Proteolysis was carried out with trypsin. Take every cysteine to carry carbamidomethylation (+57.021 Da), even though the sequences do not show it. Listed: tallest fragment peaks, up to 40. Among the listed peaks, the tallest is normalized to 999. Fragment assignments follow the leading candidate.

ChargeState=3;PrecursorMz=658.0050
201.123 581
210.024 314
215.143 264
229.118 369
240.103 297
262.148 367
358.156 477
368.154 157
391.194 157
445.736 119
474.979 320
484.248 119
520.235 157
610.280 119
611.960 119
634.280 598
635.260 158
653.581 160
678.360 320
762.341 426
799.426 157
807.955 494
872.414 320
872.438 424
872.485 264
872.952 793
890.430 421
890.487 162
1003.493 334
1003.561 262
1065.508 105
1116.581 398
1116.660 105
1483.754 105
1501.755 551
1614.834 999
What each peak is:
y2 +SR 262.148
y3 +E 391.194
y4 +E 520.235
y5 +N 634.280
y6 +Q 762.341
y7 +K 890.430
y9 +LL 1116.581
y12 +EQQ 1501.755
y13 +I 1614.834
y14²⁺ +E 872.438
b2 +DL 229.118
b3 +E 358.156
y7-H2O 872.414
y11-NH3²⁺ 678.360
y12-H2O 1483.754
y13-NH3²⁺ 799.426
a2 201.123
Assignment: DLEIEQQLLKQNEESR (confidence 99%)
Modifications: none | Molecular formula: C82H138N24O32 | Theoretical neutral mass: 1970.9909 Da | Mass error: +1.2 ppm | Intensity explained: 59% | Neutral mass: 1970.993 Da